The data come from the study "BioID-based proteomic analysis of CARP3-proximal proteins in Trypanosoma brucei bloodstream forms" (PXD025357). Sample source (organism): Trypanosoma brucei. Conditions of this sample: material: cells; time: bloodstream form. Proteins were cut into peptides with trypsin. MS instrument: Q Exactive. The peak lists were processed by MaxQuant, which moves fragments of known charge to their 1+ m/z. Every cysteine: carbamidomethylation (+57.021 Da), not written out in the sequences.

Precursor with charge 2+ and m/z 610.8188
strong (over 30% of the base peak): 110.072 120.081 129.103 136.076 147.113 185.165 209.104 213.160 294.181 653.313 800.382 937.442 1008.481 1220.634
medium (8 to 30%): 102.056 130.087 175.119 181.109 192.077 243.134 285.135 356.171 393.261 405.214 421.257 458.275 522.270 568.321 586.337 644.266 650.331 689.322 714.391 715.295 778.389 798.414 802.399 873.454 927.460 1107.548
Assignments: 147.113 = y(1), 294.181 = y(2), 653.313 = y(5), 800.382 = y(6), 937.442 = y(7), 1008.481 = y(8), 1107.548 = y(9), 213.160 = b(2), 421.257 = b(4), 568.321 = b(5), 798.414 = b(7), 927.460 = b(8), 129.103 = y(1)-18, 130.087 = y(1)-17, 405.214 = y(3)-18, 185.165 = a(2), 393.261 = a(4), 1220.634 = precursor, 181.109 = int(AH-28), 209.104 = int(AH), 285.135 = int(HF), 356.171 = int(AHF), 102.056 = imm. E, 110.072 = imm. H, 120.081 = imm. F
Candidate: LVAHFTEEFK [0.99]
Error: -0.6 ppm
Explained intensity: 81%
Bond coverage: 8 of 9
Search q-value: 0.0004
Measured neutral mass: 1219.623 Da
Residues the ladder does not order: T6-E7